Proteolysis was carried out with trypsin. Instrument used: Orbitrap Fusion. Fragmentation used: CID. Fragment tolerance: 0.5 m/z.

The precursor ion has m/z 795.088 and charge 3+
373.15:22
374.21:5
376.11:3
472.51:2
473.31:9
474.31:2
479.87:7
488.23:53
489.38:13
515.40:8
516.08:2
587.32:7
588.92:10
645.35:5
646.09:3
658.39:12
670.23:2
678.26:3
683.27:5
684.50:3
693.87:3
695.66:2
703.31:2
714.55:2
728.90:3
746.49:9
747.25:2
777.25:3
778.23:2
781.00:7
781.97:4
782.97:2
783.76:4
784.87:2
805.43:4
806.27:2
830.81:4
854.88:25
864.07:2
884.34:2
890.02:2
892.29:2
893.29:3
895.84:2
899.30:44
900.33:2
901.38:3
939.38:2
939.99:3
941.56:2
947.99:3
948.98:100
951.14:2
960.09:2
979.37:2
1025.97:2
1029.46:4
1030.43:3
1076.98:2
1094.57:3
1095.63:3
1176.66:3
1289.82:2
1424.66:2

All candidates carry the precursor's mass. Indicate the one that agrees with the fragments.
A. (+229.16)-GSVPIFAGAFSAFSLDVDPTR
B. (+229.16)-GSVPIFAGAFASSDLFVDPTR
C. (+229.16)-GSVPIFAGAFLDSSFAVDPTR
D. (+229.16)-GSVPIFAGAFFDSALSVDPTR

Which one? C, (+229.16)-GSVPIFAGAFLDSSFAVDPTR.

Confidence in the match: 99%
Annotation: 948.98 = b17^2, 488.23 = y4, 899.30 = b16^2, 854.88 = b15-H2O^2 or b15-NH3^2, 373.15 = y3, 489.38 = y4 M+1, 658.39 = y6, 588.92 = b10^2, 746.49 = b13^2, 473.31 = b3, 515.40 = b9^2, 587.32 = y5, 781.00 = b14-H2O^2, 645.35 = b11^2, 1029.46 = b9, 805.43 = y7, 693.87 = b12-H2O^2, 1176.66 = b10, 1094.57 = y10, 1030.43 = b9 M+1, 806.27 = y7 M+1, 1289.82 = b11, 474.31 = b3 M+1